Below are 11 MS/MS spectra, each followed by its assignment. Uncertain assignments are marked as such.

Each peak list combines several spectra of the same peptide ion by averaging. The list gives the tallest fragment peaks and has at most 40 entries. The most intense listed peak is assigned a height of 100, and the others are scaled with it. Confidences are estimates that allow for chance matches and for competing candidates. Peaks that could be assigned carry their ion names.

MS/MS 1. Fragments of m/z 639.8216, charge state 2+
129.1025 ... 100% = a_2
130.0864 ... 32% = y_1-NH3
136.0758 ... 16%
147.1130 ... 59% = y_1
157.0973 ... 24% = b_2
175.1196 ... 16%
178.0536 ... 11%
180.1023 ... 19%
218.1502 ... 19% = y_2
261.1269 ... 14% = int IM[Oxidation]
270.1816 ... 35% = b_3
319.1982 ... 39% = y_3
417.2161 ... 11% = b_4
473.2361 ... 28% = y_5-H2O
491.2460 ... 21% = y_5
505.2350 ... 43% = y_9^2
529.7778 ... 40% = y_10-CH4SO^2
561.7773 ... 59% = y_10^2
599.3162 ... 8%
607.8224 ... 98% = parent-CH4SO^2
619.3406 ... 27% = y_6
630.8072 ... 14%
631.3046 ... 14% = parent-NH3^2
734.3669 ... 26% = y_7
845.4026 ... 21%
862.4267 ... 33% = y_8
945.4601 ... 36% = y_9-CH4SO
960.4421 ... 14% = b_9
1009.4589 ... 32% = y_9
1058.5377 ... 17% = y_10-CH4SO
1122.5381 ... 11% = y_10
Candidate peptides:
1. GVIM[Oxidation]QDKGDTAK (firm)
Modified residues: oxidation on M4 | Chemical formula: C52H91N15O20S | Protein match: Cell division coordinator CpoB (cpoB, P45955) | Position in protein: 224-235 | Stretches of unproven order: G1-V2, G8-D9

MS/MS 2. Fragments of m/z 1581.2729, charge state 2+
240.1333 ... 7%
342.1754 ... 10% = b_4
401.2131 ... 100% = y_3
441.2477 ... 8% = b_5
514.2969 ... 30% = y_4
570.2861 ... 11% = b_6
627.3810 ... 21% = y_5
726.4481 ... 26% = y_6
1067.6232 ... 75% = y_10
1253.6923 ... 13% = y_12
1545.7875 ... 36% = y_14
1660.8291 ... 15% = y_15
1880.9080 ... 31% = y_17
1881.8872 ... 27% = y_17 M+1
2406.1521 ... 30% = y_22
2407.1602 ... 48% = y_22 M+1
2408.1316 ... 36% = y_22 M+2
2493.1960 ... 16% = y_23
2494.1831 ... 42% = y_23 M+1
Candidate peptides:
1. GVGQVEVSPNSVQGYDYEADGNGIVLLPER (good)
Modified residues: none | Chemical formula: C137H213N37O49 | Protein match: Autoinducer 2-binding protein LsrB (lsrB, P76142) | Position in protein: 298-327 | Stretches of unproven order: G1-Q4, P9-Q13, G14-Y15, Y17-E18, A19-D20, G21-I24, P28-R30

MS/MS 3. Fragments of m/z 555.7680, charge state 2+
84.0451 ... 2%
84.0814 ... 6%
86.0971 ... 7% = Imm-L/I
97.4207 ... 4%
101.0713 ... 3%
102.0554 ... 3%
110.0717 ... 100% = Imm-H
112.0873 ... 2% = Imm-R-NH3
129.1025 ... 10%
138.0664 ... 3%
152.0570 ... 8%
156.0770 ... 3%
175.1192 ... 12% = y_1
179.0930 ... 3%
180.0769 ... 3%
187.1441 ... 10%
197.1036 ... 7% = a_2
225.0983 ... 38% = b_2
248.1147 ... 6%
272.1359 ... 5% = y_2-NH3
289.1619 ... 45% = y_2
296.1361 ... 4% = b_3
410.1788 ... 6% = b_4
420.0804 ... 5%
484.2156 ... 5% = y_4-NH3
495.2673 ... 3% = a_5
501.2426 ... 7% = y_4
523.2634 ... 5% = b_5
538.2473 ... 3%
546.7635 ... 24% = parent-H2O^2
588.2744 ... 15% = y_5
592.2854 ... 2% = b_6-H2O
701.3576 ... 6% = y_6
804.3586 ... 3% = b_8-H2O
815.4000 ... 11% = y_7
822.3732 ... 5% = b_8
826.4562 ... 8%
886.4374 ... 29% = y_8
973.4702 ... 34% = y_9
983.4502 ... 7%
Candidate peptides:
1. HSANISPDNR (firm)
Modified residues: none | Chemical formula: C44H71N17O17 | Protein match: 6-phosphogluconolactonase (pgl, P52697) | Position in protein: 130-139 | Stretches of unproven order: P7-D8

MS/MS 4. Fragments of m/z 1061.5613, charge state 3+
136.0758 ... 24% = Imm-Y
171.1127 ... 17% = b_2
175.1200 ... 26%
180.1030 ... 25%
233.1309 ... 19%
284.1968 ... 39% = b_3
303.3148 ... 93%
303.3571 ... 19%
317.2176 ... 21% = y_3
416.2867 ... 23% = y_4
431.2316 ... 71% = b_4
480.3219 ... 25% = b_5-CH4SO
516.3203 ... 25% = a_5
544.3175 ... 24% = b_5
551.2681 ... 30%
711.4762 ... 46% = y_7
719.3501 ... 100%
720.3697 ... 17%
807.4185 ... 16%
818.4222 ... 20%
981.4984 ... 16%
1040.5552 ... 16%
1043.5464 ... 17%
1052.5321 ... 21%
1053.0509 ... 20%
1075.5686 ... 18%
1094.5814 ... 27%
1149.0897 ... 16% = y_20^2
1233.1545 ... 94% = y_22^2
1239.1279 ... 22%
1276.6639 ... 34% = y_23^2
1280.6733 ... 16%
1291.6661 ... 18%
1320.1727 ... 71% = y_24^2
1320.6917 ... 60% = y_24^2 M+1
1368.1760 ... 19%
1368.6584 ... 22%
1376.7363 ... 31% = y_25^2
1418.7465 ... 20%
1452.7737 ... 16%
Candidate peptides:
1. GIIM[Oxidation]LSSPADESFFAQLDKYEIPVVVIGK (good)
Modified residues: oxidation on M4 | Chemical formula: C147H232N32O44S | Stretches of unproven order: G1-I2, P8-A9, D10-I22, P23-V25, I27-K29

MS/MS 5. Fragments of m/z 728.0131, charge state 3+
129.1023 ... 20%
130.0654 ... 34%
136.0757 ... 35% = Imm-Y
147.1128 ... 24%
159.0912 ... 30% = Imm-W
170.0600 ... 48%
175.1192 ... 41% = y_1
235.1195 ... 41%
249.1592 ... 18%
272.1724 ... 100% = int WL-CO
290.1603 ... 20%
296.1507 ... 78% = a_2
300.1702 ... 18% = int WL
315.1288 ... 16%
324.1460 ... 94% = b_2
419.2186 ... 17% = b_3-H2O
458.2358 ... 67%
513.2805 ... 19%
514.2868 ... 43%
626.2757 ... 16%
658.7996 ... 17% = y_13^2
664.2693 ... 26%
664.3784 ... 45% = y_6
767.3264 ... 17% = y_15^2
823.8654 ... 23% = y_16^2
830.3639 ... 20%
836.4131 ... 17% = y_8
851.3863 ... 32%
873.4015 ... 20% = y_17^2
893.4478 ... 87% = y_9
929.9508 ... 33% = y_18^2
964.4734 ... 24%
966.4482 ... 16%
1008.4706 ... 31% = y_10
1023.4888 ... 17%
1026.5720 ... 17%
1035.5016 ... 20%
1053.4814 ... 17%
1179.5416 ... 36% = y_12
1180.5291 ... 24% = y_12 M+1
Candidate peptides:
1. HWLVLC[Carbamidomethyl]GHGNN[Deamidated]GGDGYVVAR (good)
Modified residues: carbamidomethylation on C6 and deamidation on N11 | Chemical formula: C95H140N30O28S | Protein match: Bifunctional NAD(P)H-hydrate repair enzyme Nnr (nnr, P31806) | Position in protein: 62-81 | Stretches of unproven order: H1-W2, C6-G7, G9-N10, G13-D14, G15-A19

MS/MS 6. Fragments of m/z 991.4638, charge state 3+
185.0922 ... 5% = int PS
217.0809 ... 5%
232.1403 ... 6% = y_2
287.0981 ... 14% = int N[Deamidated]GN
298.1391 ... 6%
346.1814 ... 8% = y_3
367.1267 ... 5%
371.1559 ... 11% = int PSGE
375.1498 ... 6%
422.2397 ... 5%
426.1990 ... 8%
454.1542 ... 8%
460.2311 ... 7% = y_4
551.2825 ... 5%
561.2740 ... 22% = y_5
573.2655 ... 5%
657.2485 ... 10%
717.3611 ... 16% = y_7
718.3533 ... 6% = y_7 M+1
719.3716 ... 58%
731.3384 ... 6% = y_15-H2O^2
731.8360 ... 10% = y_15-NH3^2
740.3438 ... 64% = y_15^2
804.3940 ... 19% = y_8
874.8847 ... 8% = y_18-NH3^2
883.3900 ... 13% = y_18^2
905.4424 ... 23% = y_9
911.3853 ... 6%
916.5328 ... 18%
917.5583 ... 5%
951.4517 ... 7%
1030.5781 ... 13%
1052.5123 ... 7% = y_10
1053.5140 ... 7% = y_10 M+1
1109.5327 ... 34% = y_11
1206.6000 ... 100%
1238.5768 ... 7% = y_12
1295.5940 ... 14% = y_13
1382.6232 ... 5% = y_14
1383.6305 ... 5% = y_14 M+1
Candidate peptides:
1. GLN[Deamidated]FAVQYQGKN[Deamidated]GNPSGEGFTSGVTNNGR (tentative)
2. GLNFAVQYQGKN[Deamidated]GN[Deamidated]PSGEGFTSGVTNNGR (tentative)
3. GLN[Deamidated]FAVQYQGKNGN[Deamidated]PSGEGFTSGVTNNGR (speculative)
Protein match: Outer membrane porin C (ompC, P06996) | Position in protein: 163-191

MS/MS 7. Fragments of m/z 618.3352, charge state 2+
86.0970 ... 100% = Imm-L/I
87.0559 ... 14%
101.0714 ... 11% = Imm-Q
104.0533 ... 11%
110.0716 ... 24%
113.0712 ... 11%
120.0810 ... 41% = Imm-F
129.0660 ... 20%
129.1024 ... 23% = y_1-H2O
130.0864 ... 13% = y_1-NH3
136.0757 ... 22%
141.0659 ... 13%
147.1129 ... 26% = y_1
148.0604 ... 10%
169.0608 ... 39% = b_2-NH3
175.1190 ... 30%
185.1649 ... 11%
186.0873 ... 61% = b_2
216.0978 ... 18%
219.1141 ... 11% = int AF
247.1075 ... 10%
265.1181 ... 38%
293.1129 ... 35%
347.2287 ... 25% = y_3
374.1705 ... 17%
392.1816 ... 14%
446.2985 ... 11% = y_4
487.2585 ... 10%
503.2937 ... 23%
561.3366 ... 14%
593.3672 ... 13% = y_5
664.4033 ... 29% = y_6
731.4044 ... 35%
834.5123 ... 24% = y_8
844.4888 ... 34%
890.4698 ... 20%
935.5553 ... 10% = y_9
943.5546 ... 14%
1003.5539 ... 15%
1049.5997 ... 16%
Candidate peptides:
1. GQN[Deamidated]TGIAFVSLK (firm)
Modified residues: deamidation on N3 | Chemical formula: C55H90N14O18 | Protein match: Multidrug efflux pump subunit AcrB (acrB, P31224) | Position in protein: 621-632 | Stretches of unproven order: G1-Q2, G5-I6, S10-L11

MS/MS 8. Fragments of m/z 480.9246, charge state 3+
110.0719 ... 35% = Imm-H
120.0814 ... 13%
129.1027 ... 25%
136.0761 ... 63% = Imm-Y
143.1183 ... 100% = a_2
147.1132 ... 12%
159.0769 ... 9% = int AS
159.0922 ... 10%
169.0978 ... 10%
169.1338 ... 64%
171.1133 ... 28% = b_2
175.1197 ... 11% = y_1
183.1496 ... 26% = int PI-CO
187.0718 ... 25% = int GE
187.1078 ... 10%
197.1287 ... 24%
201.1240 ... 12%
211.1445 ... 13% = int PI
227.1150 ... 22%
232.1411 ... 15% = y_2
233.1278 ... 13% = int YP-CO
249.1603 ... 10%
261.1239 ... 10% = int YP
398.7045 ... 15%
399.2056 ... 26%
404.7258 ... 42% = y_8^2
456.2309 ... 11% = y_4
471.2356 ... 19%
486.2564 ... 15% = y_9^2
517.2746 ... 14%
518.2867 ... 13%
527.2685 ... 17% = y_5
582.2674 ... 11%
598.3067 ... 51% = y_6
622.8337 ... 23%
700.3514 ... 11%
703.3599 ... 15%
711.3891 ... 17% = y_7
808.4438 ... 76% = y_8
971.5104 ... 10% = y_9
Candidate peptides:
1. GLGEIYPIAASHGR (firm)
Modified residues: none | Chemical formula: C64H101N19O19 | Protein match: GTPase Der (der, P0A6P5) | Position in protein: 136-149 | Stretches of unproven order: G1-L2, G3-I5, S11-H12

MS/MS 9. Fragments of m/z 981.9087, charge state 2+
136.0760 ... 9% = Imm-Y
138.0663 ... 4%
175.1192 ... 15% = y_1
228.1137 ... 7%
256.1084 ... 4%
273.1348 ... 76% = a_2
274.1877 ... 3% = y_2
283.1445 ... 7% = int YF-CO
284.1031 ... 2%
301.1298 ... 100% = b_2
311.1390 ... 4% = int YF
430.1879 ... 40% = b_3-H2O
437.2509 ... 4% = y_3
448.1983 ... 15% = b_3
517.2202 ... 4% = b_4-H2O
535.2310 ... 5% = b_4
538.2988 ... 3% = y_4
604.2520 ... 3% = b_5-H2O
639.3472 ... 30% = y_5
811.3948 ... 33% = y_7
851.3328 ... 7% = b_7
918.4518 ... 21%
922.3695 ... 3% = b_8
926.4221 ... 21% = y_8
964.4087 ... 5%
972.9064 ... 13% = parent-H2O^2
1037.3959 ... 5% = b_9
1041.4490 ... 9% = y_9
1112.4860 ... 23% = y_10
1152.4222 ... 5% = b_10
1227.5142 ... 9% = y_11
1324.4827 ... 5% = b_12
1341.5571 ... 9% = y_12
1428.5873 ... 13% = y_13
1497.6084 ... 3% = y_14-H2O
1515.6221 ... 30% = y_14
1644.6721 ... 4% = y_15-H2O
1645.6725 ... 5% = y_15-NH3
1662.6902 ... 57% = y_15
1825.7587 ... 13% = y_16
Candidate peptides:
1. HYFSSNDADDGDTTYVR (firm)
Modified residues: none | Chemical formula: C83H115N23O33 | Stretches of unproven order: G11-D12

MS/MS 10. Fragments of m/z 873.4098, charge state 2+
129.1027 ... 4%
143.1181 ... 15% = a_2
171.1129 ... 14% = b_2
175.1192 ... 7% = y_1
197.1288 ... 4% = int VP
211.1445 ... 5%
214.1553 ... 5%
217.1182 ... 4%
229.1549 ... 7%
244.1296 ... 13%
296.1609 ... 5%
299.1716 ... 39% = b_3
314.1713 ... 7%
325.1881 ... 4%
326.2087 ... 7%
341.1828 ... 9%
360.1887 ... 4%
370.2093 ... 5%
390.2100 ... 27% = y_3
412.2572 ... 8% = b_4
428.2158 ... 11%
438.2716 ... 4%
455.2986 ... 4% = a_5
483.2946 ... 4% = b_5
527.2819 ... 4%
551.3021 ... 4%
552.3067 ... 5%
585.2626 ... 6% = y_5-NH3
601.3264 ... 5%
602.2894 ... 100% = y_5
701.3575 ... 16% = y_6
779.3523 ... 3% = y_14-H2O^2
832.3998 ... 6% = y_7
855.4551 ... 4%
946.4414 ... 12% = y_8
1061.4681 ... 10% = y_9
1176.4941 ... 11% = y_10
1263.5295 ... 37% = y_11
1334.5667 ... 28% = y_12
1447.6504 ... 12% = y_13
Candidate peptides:
1. GIQLASDDNMVPDSQR (firm)
Modified residues: none | Chemical formula: C70H116N22O28S | Stretches of unproven order: G1-I2, P12-D13, S14-Q15

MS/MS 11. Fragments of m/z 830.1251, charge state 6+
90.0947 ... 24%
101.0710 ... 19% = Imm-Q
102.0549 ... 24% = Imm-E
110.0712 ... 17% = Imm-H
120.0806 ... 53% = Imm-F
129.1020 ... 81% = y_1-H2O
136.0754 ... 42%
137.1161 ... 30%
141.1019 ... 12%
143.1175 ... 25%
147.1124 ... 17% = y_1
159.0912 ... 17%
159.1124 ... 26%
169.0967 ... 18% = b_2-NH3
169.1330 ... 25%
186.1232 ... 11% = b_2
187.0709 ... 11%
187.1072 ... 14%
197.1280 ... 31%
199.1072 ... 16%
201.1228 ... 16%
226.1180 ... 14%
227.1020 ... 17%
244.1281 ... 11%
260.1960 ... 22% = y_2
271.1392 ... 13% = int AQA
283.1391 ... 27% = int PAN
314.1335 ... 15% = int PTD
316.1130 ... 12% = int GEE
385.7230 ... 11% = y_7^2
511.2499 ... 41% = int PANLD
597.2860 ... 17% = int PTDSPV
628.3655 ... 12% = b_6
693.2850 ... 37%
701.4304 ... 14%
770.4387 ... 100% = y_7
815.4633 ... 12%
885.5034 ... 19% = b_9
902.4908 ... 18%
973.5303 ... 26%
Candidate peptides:
1. GKTDLISVAVEPTDSPVIAQALAGEEIKPGPHKIQGIGAGFIPANLDLK (tentative)

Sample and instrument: Sample source (organism): Escherichia coli. Which fragmentation method? HCD.